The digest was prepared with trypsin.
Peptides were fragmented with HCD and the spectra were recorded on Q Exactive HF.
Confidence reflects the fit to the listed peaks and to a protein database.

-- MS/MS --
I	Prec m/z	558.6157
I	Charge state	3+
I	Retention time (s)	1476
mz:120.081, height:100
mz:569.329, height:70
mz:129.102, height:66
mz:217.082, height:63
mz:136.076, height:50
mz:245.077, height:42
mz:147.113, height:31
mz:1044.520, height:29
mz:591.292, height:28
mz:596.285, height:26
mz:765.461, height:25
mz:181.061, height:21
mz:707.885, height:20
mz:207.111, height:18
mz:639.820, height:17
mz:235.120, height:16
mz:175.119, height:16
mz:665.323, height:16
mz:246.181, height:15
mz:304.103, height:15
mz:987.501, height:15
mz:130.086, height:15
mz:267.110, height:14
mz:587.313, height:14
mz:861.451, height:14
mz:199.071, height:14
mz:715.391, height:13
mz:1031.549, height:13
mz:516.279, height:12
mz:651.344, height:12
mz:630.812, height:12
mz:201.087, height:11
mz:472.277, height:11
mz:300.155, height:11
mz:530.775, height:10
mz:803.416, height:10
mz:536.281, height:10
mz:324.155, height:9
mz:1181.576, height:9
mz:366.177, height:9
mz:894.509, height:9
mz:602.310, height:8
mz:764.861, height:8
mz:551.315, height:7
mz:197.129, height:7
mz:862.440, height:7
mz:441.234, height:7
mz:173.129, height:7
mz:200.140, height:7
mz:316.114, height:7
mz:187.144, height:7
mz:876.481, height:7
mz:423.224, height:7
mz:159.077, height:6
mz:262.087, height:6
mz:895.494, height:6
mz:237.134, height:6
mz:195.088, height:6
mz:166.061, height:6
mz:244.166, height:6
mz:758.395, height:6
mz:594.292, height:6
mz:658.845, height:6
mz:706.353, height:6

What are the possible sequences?
DEAEVVHEPVPPEVK
Confidence: 99%
Runners-up: none

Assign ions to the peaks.
569.329: y5; 129.102: y1-H2O; 217.082: a2; 245.077: b2; 147.113: y1; 246.181: y2; 130.086: y1-NH3; 715.391: y13^2+; 1031.549: y9; 516.279: y9^2+; 472.277: y4; 300.155: int AEV; 324.155: int PPE; 366.177: int VHE; 551.315: y5-H2O; 316.114: b3; 876.481: y8-H2O; 423.224: int EPVP